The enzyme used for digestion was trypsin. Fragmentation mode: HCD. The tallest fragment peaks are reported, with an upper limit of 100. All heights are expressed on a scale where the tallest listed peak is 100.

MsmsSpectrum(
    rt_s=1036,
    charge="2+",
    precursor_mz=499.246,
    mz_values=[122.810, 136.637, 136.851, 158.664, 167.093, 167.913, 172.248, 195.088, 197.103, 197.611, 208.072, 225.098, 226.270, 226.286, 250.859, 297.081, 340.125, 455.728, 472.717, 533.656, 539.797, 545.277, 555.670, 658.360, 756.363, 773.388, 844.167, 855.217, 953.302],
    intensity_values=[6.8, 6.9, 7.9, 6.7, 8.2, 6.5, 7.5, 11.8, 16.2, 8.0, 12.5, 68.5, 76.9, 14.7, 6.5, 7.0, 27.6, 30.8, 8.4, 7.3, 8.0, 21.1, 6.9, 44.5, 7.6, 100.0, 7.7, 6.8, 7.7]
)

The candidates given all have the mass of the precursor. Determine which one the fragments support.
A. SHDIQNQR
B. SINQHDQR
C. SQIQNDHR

Answer: A, SHDIQNQR.

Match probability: 0.98
What each peak is: 773.388 = y6+ | 225.098 = b2+ | 658.360 = y5+ | 455.728 = y7++ | 340.125 = b3+ | 545.277 = y4+ | 197.103 = a2+ | 756.363 = y6-NH3+